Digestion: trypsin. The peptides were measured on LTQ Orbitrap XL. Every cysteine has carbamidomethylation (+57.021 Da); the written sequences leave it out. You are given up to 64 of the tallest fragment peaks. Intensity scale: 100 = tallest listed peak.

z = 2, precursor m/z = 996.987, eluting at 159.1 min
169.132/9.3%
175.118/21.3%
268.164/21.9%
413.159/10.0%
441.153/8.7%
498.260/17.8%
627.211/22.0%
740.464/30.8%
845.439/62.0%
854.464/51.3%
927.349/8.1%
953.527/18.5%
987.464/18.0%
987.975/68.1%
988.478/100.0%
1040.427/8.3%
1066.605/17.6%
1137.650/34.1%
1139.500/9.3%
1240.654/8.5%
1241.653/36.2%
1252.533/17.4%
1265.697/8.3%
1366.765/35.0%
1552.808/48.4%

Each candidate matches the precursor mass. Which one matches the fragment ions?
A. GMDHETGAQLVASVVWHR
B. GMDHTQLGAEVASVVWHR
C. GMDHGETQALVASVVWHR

GMDHGETQALVASVVWHR (C).

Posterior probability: 0.99
Ions assigned:
ion	m/z
y1	175.12
a4	413.16
b4	441.15
y3	498.26
b6	627.21
y15++	845.44
y7	854.46
b9	927.35
y8	953.53
parent-H2O++	987.98
parent-NH3++	988.48
b10	1040.43
y9	1066.61
y10	1137.65
b11	1139.50
y11	1265.70
y12	1366.77
y14	1552.81